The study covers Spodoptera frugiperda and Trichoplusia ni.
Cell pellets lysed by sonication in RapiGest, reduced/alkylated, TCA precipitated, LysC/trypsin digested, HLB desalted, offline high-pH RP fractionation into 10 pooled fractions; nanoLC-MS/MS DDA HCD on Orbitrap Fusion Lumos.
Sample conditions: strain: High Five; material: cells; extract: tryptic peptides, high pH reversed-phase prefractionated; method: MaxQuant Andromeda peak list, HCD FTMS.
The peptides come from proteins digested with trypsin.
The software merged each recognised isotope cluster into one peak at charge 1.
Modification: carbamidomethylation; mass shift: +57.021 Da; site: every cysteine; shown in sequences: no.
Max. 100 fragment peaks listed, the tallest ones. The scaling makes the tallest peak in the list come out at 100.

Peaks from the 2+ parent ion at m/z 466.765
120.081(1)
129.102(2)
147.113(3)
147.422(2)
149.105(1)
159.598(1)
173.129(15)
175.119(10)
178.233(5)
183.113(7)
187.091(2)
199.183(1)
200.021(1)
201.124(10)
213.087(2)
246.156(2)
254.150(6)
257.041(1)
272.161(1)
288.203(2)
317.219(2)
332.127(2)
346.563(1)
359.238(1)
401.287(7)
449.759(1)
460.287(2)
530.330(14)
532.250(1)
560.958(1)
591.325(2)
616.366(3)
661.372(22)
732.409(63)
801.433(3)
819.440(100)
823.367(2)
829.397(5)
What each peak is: y1 = 175.119 | y2 = 288.203 | y3 = 401.287 | y4 = 530.330 | y5 = 661.372 | y6 = 732.409 | y7 = 819.440 | b2 = 201.124 | b3 = 272.161 | y7-H2O = 801.433 | b2-H2O = 183.113 | b3-H2O = 254.150 | a2 = 173.129 | AME internal = 332.127
Candidate: ISAMELIR
Match confidence: almost certain
Mods: none
Theoretical neutral mass: 931.5161 Da
Backbone bonds with an ion: 7 of 7
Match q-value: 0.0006
Measured neutral mass: 931.515 Da
Order not fixed by the main ion series: none